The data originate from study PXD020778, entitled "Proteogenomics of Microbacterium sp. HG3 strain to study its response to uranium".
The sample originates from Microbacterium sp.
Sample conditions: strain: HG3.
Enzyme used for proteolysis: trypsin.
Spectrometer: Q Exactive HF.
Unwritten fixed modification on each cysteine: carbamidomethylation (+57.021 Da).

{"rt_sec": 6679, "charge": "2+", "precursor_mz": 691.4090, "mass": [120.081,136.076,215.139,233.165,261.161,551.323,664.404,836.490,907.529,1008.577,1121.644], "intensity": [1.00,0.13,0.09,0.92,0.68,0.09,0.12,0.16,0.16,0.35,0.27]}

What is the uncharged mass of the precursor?
1380.803 Da, from (m/z − 1.00728) × 2.

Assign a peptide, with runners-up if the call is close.
FLLTATALGSLFK - confident, 99%

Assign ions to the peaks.
120.081 → imm F
215.139 → internal LT
233.165 → a2
261.161 → b2
551.323 → y5
664.404 → y6
836.490 → y8
907.529 → y9
1008.577 → y10

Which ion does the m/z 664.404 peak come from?
It is y6 at m/z 664.404: the last 6 residues (LGSLFK), charge 1+.

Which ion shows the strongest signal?
The ion at m/z 120.081 is imm F, corresponding to the immonium ion of phenylalanine.

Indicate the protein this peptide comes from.
L-serine dehydratase (RSA3_03850, A0A147FAS2, Microbacterium testaceum), residues 359 to 371; the same sequence is also encoded elsewhere (other genes: 7).

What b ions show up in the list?
b2.